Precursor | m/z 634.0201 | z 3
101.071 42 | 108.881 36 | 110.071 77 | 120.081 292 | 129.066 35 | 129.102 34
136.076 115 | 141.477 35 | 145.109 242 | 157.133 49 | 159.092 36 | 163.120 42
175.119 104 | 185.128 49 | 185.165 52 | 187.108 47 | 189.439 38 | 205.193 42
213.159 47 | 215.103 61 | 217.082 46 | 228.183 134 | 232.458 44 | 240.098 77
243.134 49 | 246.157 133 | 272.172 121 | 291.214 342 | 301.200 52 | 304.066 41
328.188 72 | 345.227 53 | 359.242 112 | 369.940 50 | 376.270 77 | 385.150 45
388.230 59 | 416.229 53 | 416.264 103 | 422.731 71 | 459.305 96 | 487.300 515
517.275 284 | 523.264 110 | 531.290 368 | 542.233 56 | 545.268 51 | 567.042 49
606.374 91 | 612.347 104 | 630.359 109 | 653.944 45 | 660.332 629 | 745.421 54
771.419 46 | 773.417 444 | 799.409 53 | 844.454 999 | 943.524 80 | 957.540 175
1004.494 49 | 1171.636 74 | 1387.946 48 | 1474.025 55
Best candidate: (itraq4)-EQITLDVLVEMGHK(itraq4) - high, 85%
PTMs: an iTRAQ 4-plex tag on the N-terminus and an iTRAQ 4-plex tag on K14; Chemical formula: C78[13C]6H142N20[15N]2O25S; Monoisotopic mass: 1899.0379 Da; Species: Mus musculus
Assignments: 291.214 -> y1 +K(itraq4); 422.731 -> y6^2; 957.540 -> y7 +L; 1171.636 -> y9 +DV; 844.454 -> b6; 943.524 -> b7 +V; 246.157 -> a1; 487.300 -> a3; 328.188 -> internal LDV; 101.071 -> Imm-Q; 110.071 -> Imm-H; 145.109 -> cleaved tag

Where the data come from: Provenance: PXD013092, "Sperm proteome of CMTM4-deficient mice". Derived from Mus musculus. The proteins were cleaved with trypsin. Recorded on Q Exactive.